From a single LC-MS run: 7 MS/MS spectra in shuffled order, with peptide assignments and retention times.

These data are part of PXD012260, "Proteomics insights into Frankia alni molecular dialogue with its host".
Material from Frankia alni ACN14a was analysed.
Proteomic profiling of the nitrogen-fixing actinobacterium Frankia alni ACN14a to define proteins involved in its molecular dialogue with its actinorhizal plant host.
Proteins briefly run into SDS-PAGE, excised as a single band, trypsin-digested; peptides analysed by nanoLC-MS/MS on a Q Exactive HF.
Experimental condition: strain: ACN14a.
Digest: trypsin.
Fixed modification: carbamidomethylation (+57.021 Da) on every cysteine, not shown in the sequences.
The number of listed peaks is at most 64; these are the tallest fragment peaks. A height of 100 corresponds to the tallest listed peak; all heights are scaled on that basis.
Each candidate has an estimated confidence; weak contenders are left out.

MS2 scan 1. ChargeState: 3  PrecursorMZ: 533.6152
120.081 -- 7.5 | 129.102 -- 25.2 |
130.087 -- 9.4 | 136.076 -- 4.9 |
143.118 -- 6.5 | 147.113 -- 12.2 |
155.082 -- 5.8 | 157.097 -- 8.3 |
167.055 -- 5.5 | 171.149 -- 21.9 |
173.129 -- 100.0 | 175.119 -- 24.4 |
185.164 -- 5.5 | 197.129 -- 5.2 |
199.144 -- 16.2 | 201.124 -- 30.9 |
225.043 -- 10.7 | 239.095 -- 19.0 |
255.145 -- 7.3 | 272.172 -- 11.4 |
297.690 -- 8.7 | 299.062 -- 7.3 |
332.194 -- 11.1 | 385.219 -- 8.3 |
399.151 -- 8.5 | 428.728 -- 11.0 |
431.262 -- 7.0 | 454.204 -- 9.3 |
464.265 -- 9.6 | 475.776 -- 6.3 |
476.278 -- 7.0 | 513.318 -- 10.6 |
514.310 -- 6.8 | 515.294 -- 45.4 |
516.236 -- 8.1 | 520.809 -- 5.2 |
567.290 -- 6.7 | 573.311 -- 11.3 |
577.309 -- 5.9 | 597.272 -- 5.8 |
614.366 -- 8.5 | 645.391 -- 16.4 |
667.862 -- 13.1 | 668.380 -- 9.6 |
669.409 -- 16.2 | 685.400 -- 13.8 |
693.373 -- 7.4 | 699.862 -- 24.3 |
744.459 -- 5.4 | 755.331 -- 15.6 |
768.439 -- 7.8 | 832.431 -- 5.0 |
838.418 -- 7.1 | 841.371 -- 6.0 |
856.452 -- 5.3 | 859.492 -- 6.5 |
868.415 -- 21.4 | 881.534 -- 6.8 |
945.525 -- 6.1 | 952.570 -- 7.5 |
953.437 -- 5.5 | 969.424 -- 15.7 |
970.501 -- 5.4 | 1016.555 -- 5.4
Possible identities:
1. TVTGSHALM[+15.9949]AVGSVPR [0.99]
Peaks accounted for:
120.081 -- 7.5 = unassigned | 129.102 -- 25.2 = unassigned |
130.087 -- 9.4 = unassigned | 136.076 -- 4.9 = unassigned |
143.118 -- 6.5 = unassigned | 147.113 -- 12.2 = unassigned |
155.082 -- 5.8 = unassigned | 157.097 -- 8.3 = unassigned |
167.055 -- 5.5 = unassigned | 171.149 -- 21.9 = unassigned |
173.129 -- 100.0 = a2 | 175.119 -- 24.4 = y1 |
185.164 -- 5.5 = unassigned | 197.129 -- 5.2 = unassigned |
199.144 -- 16.2 = unassigned | 201.124 -- 30.9 = b2 |
225.043 -- 10.7 = unassigned | 239.095 -- 19.0 = unassigned |
255.145 -- 7.3 = y2-NH3 | 272.172 -- 11.4 = y2 |
297.690 -- 8.7 = unassigned | 299.062 -- 7.3 = unassigned |
332.194 -- 11.1 = unassigned | 385.219 -- 8.3 = unassigned |
399.151 -- 8.5 = unassigned | 428.728 -- 11.0 = unassigned |
431.262 -- 7.0 = unassigned | 454.204 -- 9.3 = unassigned |
464.265 -- 9.6 = unassigned | 475.776 -- 6.3 = unassigned |
476.278 -- 7.0 = unassigned | 513.318 -- 10.6 = unassigned |
514.310 -- 6.8 = unassigned | 515.294 -- 45.4 = y5 |
516.236 -- 8.1 = unassigned | 520.809 -- 5.2 = unassigned |
567.290 -- 6.7 = unassigned | 573.311 -- 11.3 = unassigned |
577.309 -- 5.9 = y11++ | 597.272 -- 5.8 = unassigned |
614.366 -- 8.5 = y6 | 645.391 -- 16.4 = unassigned |
667.862 -- 13.1 = y14-CH4SO++ | 668.380 -- 9.6 = y7-NH3 |
669.409 -- 16.2 = unassigned | 685.400 -- 13.8 = y7 |
693.373 -- 7.4 = unassigned | 699.862 -- 24.3 = y14++ |
744.459 -- 5.4 = unassigned | 755.331 -- 15.6 = unassigned |
768.439 -- 7.8 = y8-CH4SO | 832.431 -- 5.0 = y8 |
838.418 -- 7.1 = unassigned | 841.371 -- 6.0 = unassigned |
856.452 -- 5.3 = unassigned | 859.492 -- 6.5 = unassigned |
868.415 -- 21.4 = unassigned | 881.534 -- 6.8 = unassigned |
945.525 -- 6.1 = y9 | 952.570 -- 7.5 = unassigned |
953.437 -- 5.5 = unassigned | 969.424 -- 15.7 = unassigned |
970.501 -- 5.4 = unassigned | 1016.555 -- 5.4 = y10
Likely co-fragmented peptide: RVEKVEDVLTVGQK (3+, m/z 533.97): y1 = 147.113 | y3 = 332.194 | b3 = 385.219 | y4 = 431.262 | b4 = 513.318 | y6 = 645.391 | y7 = 744.459 | b7 = 856.452 | y8 = 859.492
Retention time: 29.2 min

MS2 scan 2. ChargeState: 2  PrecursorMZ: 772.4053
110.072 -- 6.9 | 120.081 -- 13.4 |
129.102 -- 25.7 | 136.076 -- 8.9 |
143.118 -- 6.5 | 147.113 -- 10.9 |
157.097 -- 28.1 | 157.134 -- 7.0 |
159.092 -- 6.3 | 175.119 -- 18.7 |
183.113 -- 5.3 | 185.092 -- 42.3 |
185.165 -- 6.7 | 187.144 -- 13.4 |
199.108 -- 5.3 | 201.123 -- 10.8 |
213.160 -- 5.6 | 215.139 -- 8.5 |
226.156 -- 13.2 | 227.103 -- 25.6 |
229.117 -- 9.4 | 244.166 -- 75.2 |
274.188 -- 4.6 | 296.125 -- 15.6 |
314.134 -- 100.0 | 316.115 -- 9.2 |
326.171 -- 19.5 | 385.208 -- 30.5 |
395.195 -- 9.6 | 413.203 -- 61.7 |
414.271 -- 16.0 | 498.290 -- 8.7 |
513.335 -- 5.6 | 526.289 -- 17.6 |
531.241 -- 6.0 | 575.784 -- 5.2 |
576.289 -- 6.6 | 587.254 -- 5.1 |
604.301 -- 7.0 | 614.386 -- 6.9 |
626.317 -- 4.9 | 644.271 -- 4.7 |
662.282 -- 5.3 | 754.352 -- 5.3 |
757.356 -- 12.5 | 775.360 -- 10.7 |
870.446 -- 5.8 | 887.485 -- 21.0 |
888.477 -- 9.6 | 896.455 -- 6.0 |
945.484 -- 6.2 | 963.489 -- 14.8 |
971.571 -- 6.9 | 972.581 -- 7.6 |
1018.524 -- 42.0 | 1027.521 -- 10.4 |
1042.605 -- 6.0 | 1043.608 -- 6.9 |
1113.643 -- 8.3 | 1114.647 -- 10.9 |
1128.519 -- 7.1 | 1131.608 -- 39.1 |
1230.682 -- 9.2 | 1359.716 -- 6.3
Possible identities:
1. SPEVIMDSATVGIPK [0.99]
Peaks accounted for:
110.072 -- 6.9 = unassigned | 120.081 -- 13.4 = unassigned |
129.102 -- 25.7 = y1-H2O | 136.076 -- 8.9 = unassigned |
143.118 -- 6.5 = unassigned | 147.113 -- 10.9 = y1 |
157.097 -- 28.1 = a2 | 157.134 -- 7.0 = unassigned |
159.092 -- 6.3 = unassigned | 175.119 -- 18.7 = unassigned |
183.113 -- 5.3 = TV-H2O internal | 185.092 -- 42.3 = b2 |
185.165 -- 6.7 = VI-CO internal | 187.144 -- 13.4 = unassigned |
199.108 -- 5.3 = PE-CO internal | 201.123 -- 10.8 = TV internal |
213.160 -- 5.6 = VI internal | 215.139 -- 8.5 = unassigned |
226.156 -- 13.2 = y2-H2O | 227.103 -- 25.6 = PE internal |
229.117 -- 9.4 = EV internal | 244.166 -- 75.2 = y2 |
274.188 -- 4.6 = unassigned | 296.125 -- 15.6 = b3-H2O |
314.134 -- 100.0 = b3 | 316.115 -- 9.2 = unassigned |
326.171 -- 19.5 = PEV internal | 385.208 -- 30.5 = a4 |
395.195 -- 9.6 = b4-H2O | 413.203 -- 61.7 = b4 |
414.271 -- 16.0 = y4 | 498.290 -- 8.7 = a5 |
513.335 -- 5.6 = y5 | 526.289 -- 17.6 = b5 |
531.241 -- 6.0 = unassigned | 575.784 -- 5.2 = unassigned |
576.289 -- 6.6 = unassigned | 587.254 -- 5.1 = unassigned |
604.301 -- 7.0 = unassigned | 614.386 -- 6.9 = y6 |
626.317 -- 4.9 = unassigned | 644.271 -- 4.7 = unassigned |
662.282 -- 5.3 = unassigned | 754.352 -- 5.3 = unassigned |
757.356 -- 12.5 = unassigned | 775.360 -- 10.7 = unassigned |
870.446 -- 5.8 = unassigned | 887.485 -- 21.0 = y9 |
888.477 -- 9.6 = unassigned | 896.455 -- 6.0 = unassigned |
945.484 -- 6.2 = unassigned | 963.489 -- 14.8 = unassigned |
971.571 -- 6.9 = unassigned | 972.581 -- 7.6 = unassigned |
1018.524 -- 42.0 = y10 | 1027.521 -- 10.4 = unassigned |
1042.605 -- 6.0 = unassigned | 1043.608 -- 6.9 = unassigned |
1113.643 -- 8.3 = unassigned | 1114.647 -- 10.9 = unassigned |
1128.519 -- 7.1 = unassigned | 1131.608 -- 39.1 = y11 |
1230.682 -- 9.2 = y12 | 1359.716 -- 6.3 = y13
Retention time: 48.6 min

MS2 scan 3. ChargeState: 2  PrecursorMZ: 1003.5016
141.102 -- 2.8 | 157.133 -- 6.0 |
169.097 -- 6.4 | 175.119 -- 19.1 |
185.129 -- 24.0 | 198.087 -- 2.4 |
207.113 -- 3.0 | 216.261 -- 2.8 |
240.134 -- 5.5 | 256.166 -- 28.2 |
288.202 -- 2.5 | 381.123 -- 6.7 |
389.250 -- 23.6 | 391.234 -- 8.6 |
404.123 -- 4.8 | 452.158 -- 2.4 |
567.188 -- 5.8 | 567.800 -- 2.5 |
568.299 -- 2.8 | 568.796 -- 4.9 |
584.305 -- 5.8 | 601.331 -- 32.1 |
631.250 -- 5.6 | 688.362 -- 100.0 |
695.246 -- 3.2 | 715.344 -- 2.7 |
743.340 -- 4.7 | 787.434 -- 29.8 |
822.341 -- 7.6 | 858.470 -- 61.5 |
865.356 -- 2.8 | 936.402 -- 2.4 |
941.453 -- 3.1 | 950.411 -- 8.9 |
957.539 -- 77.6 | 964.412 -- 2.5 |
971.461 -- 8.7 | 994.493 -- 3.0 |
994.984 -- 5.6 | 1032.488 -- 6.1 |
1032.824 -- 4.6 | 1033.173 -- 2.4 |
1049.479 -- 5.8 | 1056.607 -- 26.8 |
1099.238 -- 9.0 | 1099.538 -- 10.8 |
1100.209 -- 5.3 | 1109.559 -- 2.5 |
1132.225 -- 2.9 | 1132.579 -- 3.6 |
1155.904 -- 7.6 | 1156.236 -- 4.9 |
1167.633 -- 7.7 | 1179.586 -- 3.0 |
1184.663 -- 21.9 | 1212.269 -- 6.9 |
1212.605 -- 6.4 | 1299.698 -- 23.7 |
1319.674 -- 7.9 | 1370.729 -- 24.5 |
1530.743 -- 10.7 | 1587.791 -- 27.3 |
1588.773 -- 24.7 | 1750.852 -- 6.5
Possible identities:
1. LAAYGCADQVVAVSPDTLR [0.99]
Peaks accounted for:
141.102 -- 2.8 = unassigned | 157.133 -- 6.0 = a2 |
169.097 -- 6.4 = unassigned | 175.119 -- 19.1 = y1 |
185.129 -- 24.0 = b2 | 198.087 -- 2.4 = unassigned |
207.113 -- 3.0 = unassigned | 216.261 -- 2.8 = unassigned |
240.134 -- 5.5 = unassigned | 256.166 -- 28.2 = b3 |
288.202 -- 2.5 = y2 | 381.123 -- 6.7 = YGC internal |
389.250 -- 23.6 = y3 | 391.234 -- 8.6 = unassigned |
404.123 -- 4.8 = GCAD internal | 452.158 -- 2.4 = AYGC internal |
567.188 -- 5.8 = unassigned | 567.800 -- 2.5 = unassigned |
568.299 -- 2.8 = unassigned | 568.796 -- 4.9 = unassigned |
584.305 -- 5.8 = y5-NH3 | 601.331 -- 32.1 = y5 |
631.250 -- 5.6 = unassigned | 688.362 -- 100.0 = y6 |
695.246 -- 3.2 = unassigned | 715.344 -- 2.7 = unassigned |
743.340 -- 4.7 = unassigned | 787.434 -- 29.8 = y7 |
822.341 -- 7.6 = b8 | 858.470 -- 61.5 = y8 |
865.356 -- 2.8 = unassigned | 936.402 -- 2.4 = unassigned |
941.453 -- 3.1 = unassigned | 950.411 -- 8.9 = b9 |
957.539 -- 77.6 = y9 | 964.412 -- 2.5 = unassigned |
971.461 -- 8.7 = unassigned | 994.493 -- 3.0 = parent-H2O++ |
994.984 -- 5.6 = parent-NH3++ | 1032.488 -- 6.1 = unassigned |
1032.824 -- 4.6 = unassigned | 1033.173 -- 2.4 = unassigned |
1049.479 -- 5.8 = b10 | 1056.607 -- 26.8 = y10 |
1099.238 -- 9.0 = unassigned | 1099.538 -- 10.8 = unassigned |
1100.209 -- 5.3 = unassigned | 1109.559 -- 2.5 = unassigned |
1132.225 -- 2.9 = unassigned | 1132.579 -- 3.6 = unassigned |
1155.904 -- 7.6 = unassigned | 1156.236 -- 4.9 = unassigned |
1167.633 -- 7.7 = y11-NH3 | 1179.586 -- 3.0 = unassigned |
1184.663 -- 21.9 = y11 | 1212.269 -- 6.9 = unassigned |
1212.605 -- 6.4 = unassigned | 1299.698 -- 23.7 = y12 |
1319.674 -- 7.9 = unassigned | 1370.729 -- 24.5 = y13 |
1530.743 -- 10.7 = y14 | 1587.791 -- 27.3 = y15 |
1588.773 -- 24.7 = unassigned | 1750.852 -- 6.5 = y16
Retention time: 49.0 min

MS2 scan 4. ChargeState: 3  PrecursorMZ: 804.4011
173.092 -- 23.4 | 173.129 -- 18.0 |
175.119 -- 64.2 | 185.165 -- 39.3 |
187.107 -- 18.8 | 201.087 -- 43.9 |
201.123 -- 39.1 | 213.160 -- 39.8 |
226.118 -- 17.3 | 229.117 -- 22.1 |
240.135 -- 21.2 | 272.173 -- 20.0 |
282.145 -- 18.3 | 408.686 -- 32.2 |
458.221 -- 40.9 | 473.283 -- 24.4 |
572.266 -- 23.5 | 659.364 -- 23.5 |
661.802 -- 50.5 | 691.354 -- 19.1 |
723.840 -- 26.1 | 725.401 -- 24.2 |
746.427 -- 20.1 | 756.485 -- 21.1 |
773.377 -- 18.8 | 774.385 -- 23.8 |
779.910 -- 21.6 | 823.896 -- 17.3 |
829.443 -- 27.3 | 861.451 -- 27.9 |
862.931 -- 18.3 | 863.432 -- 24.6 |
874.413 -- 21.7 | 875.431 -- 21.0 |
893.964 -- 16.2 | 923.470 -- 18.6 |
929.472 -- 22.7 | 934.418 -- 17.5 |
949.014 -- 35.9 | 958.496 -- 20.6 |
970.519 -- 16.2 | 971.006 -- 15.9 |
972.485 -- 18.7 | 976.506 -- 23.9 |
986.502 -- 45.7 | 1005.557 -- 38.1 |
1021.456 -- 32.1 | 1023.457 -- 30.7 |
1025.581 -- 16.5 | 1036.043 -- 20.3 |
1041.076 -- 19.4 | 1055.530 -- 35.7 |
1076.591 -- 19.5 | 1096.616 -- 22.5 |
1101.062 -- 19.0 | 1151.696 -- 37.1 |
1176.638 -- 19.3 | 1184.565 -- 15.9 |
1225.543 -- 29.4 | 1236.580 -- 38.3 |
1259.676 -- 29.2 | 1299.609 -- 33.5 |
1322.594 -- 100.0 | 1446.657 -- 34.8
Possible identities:
1. VSFDKIANTLPGFSCDWNALR [0.99]
Peaks accounted for:
173.092 -- 23.4 = unassigned | 173.129 -- 18.0 = unassigned |
175.119 -- 64.2 = y1 | 185.165 -- 39.3 = unassigned |
187.107 -- 18.8 = b2 | 201.087 -- 43.9 = unassigned |
201.123 -- 39.1 = unassigned | 213.160 -- 39.8 = unassigned |
226.118 -- 17.3 = unassigned | 229.117 -- 22.1 = unassigned |
240.135 -- 21.2 = unassigned | 272.173 -- 20.0 = unassigned |
282.145 -- 18.3 = unassigned | 408.686 -- 32.2 = unassigned |
458.221 -- 40.9 = unassigned | 473.283 -- 24.4 = y4 |
572.266 -- 23.5 = unassigned | 659.364 -- 23.5 = y5 |
661.802 -- 50.5 = y11++ | 691.354 -- 19.1 = unassigned |
723.840 -- 26.1 = unassigned | 725.401 -- 24.2 = unassigned |
746.427 -- 20.1 = unassigned | 756.485 -- 21.1 = unassigned |
773.377 -- 18.8 = unassigned | 774.385 -- 23.8 = y6 |
779.910 -- 21.6 = unassigned | 823.896 -- 17.3 = unassigned |
829.443 -- 27.3 = unassigned | 861.451 -- 27.9 = unassigned |
862.931 -- 18.3 = unassigned | 863.432 -- 24.6 = unassigned |
874.413 -- 21.7 = unassigned | 875.431 -- 21.0 = unassigned |
893.964 -- 16.2 = unassigned | 923.470 -- 18.6 = unassigned |
929.472 -- 22.7 = unassigned | 934.418 -- 17.5 = y7 |
949.014 -- 35.9 = unassigned | 958.496 -- 20.6 = b9-H2O |
970.519 -- 16.2 = unassigned | 971.006 -- 15.9 = unassigned |
972.485 -- 18.7 = unassigned | 976.506 -- 23.9 = b9 |
986.502 -- 45.7 = unassigned | 1005.557 -- 38.1 = unassigned |
1021.456 -- 32.1 = y8 | 1023.457 -- 30.7 = unassigned |
1025.581 -- 16.5 = unassigned | 1036.043 -- 20.3 = unassigned |
1041.076 -- 19.4 = unassigned | 1055.530 -- 35.7 = unassigned |
1076.591 -- 19.5 = unassigned | 1096.616 -- 22.5 = unassigned |
1101.062 -- 19.0 = unassigned | 1151.696 -- 37.1 = unassigned |
1176.638 -- 19.3 = unassigned | 1184.565 -- 15.9 = unassigned |
1225.543 -- 29.4 = y10 | 1236.580 -- 38.3 = unassigned |
1259.676 -- 29.2 = unassigned | 1299.609 -- 33.5 = unassigned |
1322.594 -- 100.0 = y11 | 1446.657 -- 34.8 = unassigned
Retention time: 56.6 min

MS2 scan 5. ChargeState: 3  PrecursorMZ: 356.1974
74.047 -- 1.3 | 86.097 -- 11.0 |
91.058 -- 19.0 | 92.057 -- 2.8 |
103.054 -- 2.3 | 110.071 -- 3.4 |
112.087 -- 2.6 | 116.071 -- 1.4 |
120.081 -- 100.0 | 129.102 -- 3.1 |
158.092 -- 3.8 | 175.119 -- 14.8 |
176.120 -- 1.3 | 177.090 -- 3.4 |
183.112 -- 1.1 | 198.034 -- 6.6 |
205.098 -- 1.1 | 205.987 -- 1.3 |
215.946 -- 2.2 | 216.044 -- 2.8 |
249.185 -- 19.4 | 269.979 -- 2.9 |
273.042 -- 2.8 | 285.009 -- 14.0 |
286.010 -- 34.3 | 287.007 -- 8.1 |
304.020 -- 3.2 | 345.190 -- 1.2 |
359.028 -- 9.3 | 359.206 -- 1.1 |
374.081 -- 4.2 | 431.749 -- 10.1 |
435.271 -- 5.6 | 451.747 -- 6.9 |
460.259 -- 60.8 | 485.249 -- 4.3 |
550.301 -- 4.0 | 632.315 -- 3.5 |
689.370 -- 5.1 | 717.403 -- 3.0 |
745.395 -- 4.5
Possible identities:
1. FGGVRDFLR [0.99]
Peaks accounted for:
74.047 -- 1.3 = unassigned | 86.097 -- 11.0 = immonium L/I |
91.058 -- 19.0 = unassigned | 92.057 -- 2.8 = unassigned |
103.054 -- 2.3 = unassigned | 110.071 -- 3.4 = unassigned |
112.087 -- 2.6 = immonium R-NH3 | 116.071 -- 1.4 = unassigned |
120.081 -- 100.0 = immonium F | 129.102 -- 3.1 = unassigned |
158.092 -- 3.8 = y1-NH3 | 175.119 -- 14.8 = y1 |
176.120 -- 1.3 = y1 isotope | 177.090 -- 3.4 = unassigned |
183.112 -- 1.1 = unassigned | 198.034 -- 6.6 = unassigned |
205.098 -- 1.1 = b2 | 205.987 -- 1.3 = unassigned |
215.946 -- 2.2 = unassigned | 216.044 -- 2.8 = unassigned |
249.185 -- 19.4 = unassigned | 269.979 -- 2.9 = unassigned |
273.042 -- 2.8 = unassigned | 285.009 -- 14.0 = unassigned |
286.010 -- 34.3 = unassigned | 287.007 -- 8.1 = unassigned |
304.020 -- 3.2 = unassigned | 345.190 -- 1.2 = y5-NH3++ |
359.028 -- 9.3 = unassigned | 359.206 -- 1.1 = unassigned |
374.081 -- 4.2 = unassigned | 431.749 -- 10.1 = y7++ |
435.271 -- 5.6 = y3 | 451.747 -- 6.9 = y8-NH3++ |
460.259 -- 60.8 = y8++ | 485.249 -- 4.3 = unassigned |
550.301 -- 4.0 = y4 | 632.315 -- 3.5 = b6 |
689.370 -- 5.1 = y5-NH3 | 717.403 -- 3.0 = unassigned |
745.395 -- 4.5 = unassigned
Retention time: 40.7 min

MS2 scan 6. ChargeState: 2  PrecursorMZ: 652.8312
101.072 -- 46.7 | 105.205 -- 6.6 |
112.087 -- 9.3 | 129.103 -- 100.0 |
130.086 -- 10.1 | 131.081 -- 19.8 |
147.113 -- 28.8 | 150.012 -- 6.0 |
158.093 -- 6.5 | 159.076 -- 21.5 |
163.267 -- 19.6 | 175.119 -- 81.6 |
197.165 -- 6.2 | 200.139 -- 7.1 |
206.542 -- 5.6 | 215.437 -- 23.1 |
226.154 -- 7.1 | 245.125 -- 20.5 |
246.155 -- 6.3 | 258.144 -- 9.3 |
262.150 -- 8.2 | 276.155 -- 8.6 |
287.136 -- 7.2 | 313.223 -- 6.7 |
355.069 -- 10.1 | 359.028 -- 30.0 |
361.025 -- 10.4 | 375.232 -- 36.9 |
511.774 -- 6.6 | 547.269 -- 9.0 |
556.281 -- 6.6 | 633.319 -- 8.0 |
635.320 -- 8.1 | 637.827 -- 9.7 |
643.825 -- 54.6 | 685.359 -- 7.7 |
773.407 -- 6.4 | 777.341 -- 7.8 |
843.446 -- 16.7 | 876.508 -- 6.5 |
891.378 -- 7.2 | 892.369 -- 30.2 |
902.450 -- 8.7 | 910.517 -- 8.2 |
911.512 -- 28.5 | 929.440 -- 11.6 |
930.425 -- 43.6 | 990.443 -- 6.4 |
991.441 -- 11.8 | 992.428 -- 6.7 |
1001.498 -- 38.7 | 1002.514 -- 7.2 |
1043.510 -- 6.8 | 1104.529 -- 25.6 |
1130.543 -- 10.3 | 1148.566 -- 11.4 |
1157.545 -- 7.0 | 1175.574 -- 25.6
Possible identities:
1. SAQSAAREELSR [0.99]
Peaks accounted for:
101.072 -- 46.7 = immonium Q | 105.205 -- 6.6 = unassigned |
112.087 -- 9.3 = immonium R-NH3 | 129.103 -- 100.0 = unassigned |
130.086 -- 10.1 = unassigned | 131.081 -- 19.8 = a2 |
147.113 -- 28.8 = unassigned | 150.012 -- 6.0 = unassigned |
158.093 -- 6.5 = y1-NH3 | 159.076 -- 21.5 = b2 |
163.267 -- 19.6 = unassigned | 175.119 -- 81.6 = y1 |
197.165 -- 6.2 = unassigned | 200.139 -- 7.1 = unassigned |
206.542 -- 5.6 = unassigned | 215.437 -- 23.1 = unassigned |
226.154 -- 7.1 = unassigned | 245.125 -- 20.5 = y2-NH3 |
246.155 -- 6.3 = unassigned | 258.144 -- 9.3 = unassigned |
262.150 -- 8.2 = y2 | 276.155 -- 8.6 = unassigned |
287.136 -- 7.2 = b3 | 313.223 -- 6.7 = unassigned |
355.069 -- 10.1 = unassigned | 359.028 -- 30.0 = unassigned |
361.025 -- 10.4 = unassigned | 375.232 -- 36.9 = y3 |
511.774 -- 6.6 = unassigned | 547.269 -- 9.0 = unassigned |
556.281 -- 6.6 = unassigned | 633.319 -- 8.0 = y5 |
635.320 -- 8.1 = unassigned | 637.827 -- 9.7 = unassigned |
643.825 -- 54.6 = parent-H2O++ | 685.359 -- 7.7 = unassigned |
773.407 -- 6.4 = unassigned | 777.341 -- 7.8 = unassigned |
843.446 -- 16.7 = unassigned | 876.508 -- 6.5 = unassigned |
891.378 -- 7.2 = unassigned | 892.369 -- 30.2 = unassigned |
902.450 -- 8.7 = unassigned | 910.517 -- 8.2 = unassigned |
911.512 -- 28.5 = unassigned | 929.440 -- 11.6 = unassigned |
930.425 -- 43.6 = b9 | 990.443 -- 6.4 = unassigned |
991.441 -- 11.8 = unassigned | 992.428 -- 6.7 = unassigned |
1001.498 -- 38.7 = y9-NH3 | 1002.514 -- 7.2 = unassigned |
1043.510 -- 6.8 = b10 | 1104.529 -- 25.6 = unassigned |
1130.543 -- 10.3 = b11 | 1148.566 -- 11.4 = unassigned |
1157.545 -- 7.0 = unassigned | 1175.574 -- 25.6 = unassigned
Retention time: 16.1 min

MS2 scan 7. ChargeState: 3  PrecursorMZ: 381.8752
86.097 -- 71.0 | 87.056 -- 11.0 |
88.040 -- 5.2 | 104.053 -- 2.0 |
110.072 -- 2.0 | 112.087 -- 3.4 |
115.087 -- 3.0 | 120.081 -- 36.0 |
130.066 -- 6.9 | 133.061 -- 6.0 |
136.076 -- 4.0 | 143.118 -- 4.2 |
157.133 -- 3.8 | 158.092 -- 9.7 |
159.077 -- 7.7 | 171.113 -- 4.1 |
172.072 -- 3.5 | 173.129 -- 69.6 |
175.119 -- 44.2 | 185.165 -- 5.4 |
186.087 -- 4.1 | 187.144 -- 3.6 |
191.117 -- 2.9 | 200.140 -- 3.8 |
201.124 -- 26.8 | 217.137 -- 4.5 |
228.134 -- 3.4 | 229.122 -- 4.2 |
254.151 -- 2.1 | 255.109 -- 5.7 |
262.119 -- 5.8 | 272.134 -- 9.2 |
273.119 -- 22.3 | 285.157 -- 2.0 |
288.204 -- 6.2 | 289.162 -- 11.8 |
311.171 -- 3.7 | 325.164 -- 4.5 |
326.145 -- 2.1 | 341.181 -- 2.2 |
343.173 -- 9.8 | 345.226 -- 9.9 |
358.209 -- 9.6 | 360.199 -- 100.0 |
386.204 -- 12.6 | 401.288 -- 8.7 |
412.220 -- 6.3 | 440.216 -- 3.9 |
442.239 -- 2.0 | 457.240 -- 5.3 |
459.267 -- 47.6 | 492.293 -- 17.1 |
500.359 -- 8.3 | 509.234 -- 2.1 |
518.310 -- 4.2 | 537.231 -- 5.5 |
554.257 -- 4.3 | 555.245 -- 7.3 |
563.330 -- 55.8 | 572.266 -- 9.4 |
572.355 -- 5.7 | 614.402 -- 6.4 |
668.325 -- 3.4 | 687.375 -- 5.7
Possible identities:
1. TGNLADLVANR [0.99]
Peaks accounted for:
86.097 -- 71.0 = immonium L/I | 87.056 -- 11.0 = immonium N |
88.040 -- 5.2 = immonium D | 104.053 -- 2.0 = unassigned |
110.072 -- 2.0 = unassigned | 112.087 -- 3.4 = immonium R-NH3 |
115.087 -- 3.0 = unassigned | 120.081 -- 36.0 = unassigned |
130.066 -- 6.9 = unassigned | 133.061 -- 6.0 = unassigned |
136.076 -- 4.0 = unassigned | 143.118 -- 4.2 = VA-CO internal |
157.133 -- 3.8 = unassigned | 158.092 -- 9.7 = y1-NH3 |
159.077 -- 7.7 = b2 | 171.113 -- 4.1 = VA internal |
172.072 -- 3.5 = GN internal | 173.129 -- 69.6 = unassigned |
175.119 -- 44.2 = y1 | 185.165 -- 5.4 = unassigned |
186.087 -- 4.1 = AN internal | 187.144 -- 3.6 = unassigned |
191.117 -- 2.9 = unassigned | 200.140 -- 3.8 = NL-CO internal |
201.124 -- 26.8 = unassigned | 217.137 -- 4.5 = unassigned |
228.134 -- 3.4 = NL internal | 229.122 -- 4.2 = unassigned |
254.151 -- 2.1 = unassigned | 255.109 -- 5.7 = b3-H2O |
262.119 -- 5.8 = unassigned | 272.134 -- 9.2 = y2-NH3 |
273.119 -- 22.3 = b3 | 285.157 -- 2.0 = GNL internal |
288.204 -- 6.2 = unassigned | 289.162 -- 11.8 = y2 |
311.171 -- 3.7 = unassigned | 325.164 -- 4.5 = unassigned |
326.145 -- 2.1 = unassigned | 341.181 -- 2.2 = unassigned |
343.173 -- 9.8 = y3-NH3 | 345.226 -- 9.9 = unassigned |
358.209 -- 9.6 = a4 | 360.199 -- 100.0 = y3 |
386.204 -- 12.6 = b4 | 401.288 -- 8.7 = unassigned |
412.220 -- 6.3 = unassigned | 440.216 -- 3.9 = b5-NH3 |
442.239 -- 2.0 = y4-NH3 | 457.240 -- 5.3 = b5 |
459.267 -- 47.6 = y4 | 492.293 -- 17.1 = unassigned |
500.359 -- 8.3 = unassigned | 509.234 -- 2.1 = unassigned |
518.310 -- 4.2 = unassigned | 537.231 -- 5.5 = unassigned |
554.257 -- 4.3 = b6-H2O | 555.245 -- 7.3 = b6-NH3 |
563.330 -- 55.8 = unassigned | 572.266 -- 9.4 = b6 |
572.355 -- 5.7 = y5 | 614.402 -- 6.4 = unassigned |
668.325 -- 3.4 = b7-NH3 | 687.375 -- 5.7 = y6
Retention time: 42.3 min